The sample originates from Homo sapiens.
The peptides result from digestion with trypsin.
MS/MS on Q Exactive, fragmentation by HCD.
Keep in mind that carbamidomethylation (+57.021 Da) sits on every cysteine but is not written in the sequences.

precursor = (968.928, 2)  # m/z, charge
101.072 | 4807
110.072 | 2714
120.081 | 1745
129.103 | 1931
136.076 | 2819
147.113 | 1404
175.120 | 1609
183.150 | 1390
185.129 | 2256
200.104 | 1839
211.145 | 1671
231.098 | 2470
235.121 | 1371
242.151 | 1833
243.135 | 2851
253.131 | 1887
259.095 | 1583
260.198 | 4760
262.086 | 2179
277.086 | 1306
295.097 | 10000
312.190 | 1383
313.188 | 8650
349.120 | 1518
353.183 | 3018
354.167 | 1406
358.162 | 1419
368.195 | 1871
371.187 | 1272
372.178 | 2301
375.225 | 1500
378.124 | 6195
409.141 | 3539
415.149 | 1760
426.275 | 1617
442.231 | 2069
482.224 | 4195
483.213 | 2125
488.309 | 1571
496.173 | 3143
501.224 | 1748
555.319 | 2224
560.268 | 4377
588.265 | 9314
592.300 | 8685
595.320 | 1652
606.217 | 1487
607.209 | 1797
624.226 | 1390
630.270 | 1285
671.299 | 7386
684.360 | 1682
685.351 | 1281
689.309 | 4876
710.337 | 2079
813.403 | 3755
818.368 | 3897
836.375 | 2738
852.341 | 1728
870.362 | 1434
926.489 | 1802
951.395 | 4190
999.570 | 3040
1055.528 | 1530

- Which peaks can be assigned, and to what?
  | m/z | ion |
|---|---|
| 295.097 | y2 |
| 313.188 | b3 |
| 101.072 | Imm-Q |
| 813.403 | b7 |
| 409.141 | y3 |
| 496.173 | y4 |
| 231.098 | y2-CH4SO |
| 372.178 | internal-LEE |
| 185.129 | b2 |
| 555.319 | b5 |
| 442.231 | internal-AQLE |
| 926.489 | b8 |
| 607.209 | y5-NH3 |
| 501.224 | internal-LEEE |
| 684.360 | b6 |
| 426.275 | b4 |
| 1055.528 | b9 |
| 349.120 | internal-SNM[Oxidation] |
| 606.217 | y5-H2O |
| 354.167 | internal-LEE-H2O |
| 624.226 | y5 |
| 277.086 | y2-H2O |

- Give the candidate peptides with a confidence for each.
  IAQLEEELEEEQSNM[Oxidation]E (99%)

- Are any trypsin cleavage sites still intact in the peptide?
  No site was missed.

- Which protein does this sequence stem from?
  Myosin-10 (MYH10, P35580), residues 1738 to 1753.